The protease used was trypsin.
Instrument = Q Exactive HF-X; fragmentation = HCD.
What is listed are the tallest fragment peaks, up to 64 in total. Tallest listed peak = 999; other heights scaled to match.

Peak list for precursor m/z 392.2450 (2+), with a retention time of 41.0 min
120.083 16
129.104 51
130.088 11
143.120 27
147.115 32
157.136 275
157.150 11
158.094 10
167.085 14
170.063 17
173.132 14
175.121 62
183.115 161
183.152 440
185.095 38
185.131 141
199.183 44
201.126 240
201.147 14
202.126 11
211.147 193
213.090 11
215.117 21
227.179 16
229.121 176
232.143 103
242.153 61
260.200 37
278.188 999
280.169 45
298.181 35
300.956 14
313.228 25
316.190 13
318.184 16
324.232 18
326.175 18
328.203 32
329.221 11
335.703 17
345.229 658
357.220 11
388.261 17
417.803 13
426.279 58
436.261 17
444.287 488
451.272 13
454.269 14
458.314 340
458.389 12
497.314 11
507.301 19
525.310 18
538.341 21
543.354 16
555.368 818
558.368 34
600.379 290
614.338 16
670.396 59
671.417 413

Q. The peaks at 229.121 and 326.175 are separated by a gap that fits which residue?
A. Subtraction gives 97.054, which matches the residue mass of proline (P) (97.053).

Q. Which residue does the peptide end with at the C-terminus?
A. Arginine, R.

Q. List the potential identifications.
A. LDPIIGR
ID confidence: very strong, 99%

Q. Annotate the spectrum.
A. y1-17 = 158.09, y1 = 175.12, internal PI-28 = 183.15, internal DP-28 = 185.10, internal II-28 = 199.18, a2 = 201.13, internal PI = 211.15, internal DP = 213.09, y2-17 = 215.12, internal II = 227.18, b2 = 229.12, y2 = 232.14, y5^2 = 278.19, a3 = 298.18, internal PII = 324.23, b3 = 326.18, y3-17 = 328.20, y6^2 = 335.70, y3 = 345.23, y4 = 458.31, y5-17 = 538.34, y5 = 555.37, y6 = 670.40
Probably co-isolated: IAGVPSLK, 2+, precursor 392.76. Ions: y1 = 147.12, b2 = 185.13, b3 = 242.15, y2 = 260.20, y4 = 444.29, b6 = 525.31, y5 = 543.35, y6 = 600.38, y7 = 671.42